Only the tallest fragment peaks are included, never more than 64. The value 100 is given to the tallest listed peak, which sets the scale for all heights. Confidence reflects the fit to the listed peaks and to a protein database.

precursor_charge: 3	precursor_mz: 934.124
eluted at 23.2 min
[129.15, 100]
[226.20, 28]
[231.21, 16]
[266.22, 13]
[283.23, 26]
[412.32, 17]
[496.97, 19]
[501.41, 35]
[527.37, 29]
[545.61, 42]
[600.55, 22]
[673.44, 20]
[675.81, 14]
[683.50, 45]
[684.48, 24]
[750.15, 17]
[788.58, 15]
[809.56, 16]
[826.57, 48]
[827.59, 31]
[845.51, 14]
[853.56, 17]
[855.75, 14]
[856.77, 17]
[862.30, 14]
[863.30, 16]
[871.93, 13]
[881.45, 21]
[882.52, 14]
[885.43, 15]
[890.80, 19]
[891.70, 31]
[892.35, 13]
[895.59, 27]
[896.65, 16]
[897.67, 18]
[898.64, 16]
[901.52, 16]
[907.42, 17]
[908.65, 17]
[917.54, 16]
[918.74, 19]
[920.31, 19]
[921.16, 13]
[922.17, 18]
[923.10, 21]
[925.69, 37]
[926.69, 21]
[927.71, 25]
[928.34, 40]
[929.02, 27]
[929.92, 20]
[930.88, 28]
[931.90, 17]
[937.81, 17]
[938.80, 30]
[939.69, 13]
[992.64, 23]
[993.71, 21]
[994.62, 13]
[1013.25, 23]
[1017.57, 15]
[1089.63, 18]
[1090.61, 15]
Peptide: KHVTTAEGTPGTTDQEGPPPDGPPEKR at M+1
P(correct): 0.70
Precursor neutral mass: 2799.350 Da (M+1 peak)
Fragment matches: 683.50 (y(6)); 545.61 (y(10)^2+); 925.69 (b(9)); 895.59 (y(8)); 684.48 (y(6) isotope); 992.64 (y(9)); 926.69 (b(9) isotope); 496.97 (y(9)^2+); 1089.63 (y(10)); 896.65 (y(8) isotope); 1090.61 (y(10) isotope); 266.22 (b(2))

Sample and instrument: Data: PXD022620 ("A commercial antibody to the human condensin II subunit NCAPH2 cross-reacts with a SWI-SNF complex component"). In terms of species, the sample is from Homo sapiens. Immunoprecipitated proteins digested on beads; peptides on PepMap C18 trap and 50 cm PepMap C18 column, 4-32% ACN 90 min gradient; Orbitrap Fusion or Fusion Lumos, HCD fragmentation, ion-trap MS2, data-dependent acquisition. Sample conditions: extract: on-bead tryptic digest of immunoprecipitate; method: Orbitrap Fusion. Digestion: trypsin. The spectra were recorded with HCD fragmentation. The fragment scans are low resolution (about ±0.5 m/z).